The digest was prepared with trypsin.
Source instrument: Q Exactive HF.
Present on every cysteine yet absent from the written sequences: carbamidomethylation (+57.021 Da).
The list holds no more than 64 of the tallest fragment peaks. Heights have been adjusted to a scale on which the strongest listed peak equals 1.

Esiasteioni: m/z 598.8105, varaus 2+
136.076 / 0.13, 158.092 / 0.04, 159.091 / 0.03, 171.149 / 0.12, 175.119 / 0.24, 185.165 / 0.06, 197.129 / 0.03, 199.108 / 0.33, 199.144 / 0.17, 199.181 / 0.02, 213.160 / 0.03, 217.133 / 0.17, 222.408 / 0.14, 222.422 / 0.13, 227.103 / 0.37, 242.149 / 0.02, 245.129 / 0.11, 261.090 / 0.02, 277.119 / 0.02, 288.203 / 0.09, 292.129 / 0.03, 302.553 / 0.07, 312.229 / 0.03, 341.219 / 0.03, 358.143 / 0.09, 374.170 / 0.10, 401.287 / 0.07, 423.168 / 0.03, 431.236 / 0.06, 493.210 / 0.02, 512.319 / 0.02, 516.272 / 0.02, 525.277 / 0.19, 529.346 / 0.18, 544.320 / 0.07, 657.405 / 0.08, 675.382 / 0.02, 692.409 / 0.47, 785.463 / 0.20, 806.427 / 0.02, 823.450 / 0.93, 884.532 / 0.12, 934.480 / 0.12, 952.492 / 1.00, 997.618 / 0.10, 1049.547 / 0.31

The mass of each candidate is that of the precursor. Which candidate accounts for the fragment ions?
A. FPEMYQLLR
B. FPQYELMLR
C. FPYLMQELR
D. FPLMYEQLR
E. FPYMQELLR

Candidate A: FPEMYQLLR. b and y ion matches: 11 for A, 6 for B, 6 for C, 6 for D and 7 for E.

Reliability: 0.99
Fragment matches: 136.076 Y immonium, 158.092 y1-NH3, 175.119 y1, 199.108 internal PE-CO, 217.133 a2, 227.103 internal PE, 242.149 internal QL, 245.129 b2, 261.090 internal EM, 288.203 y2, 292.129 internal YQ, 358.143 internal PEM, 374.170 b3, 401.287 y3, 423.168 internal MYQ, 512.319 y4-NH3, 516.272 y8-H2O²⁺, 525.277 y8²⁺, 529.346 y4, 675.382 y5-NH3, 692.409 y5, 806.427 y6-NH3, 823.450 y6, 934.480 y7-H2O, 952.492 y7, 1049.547 y8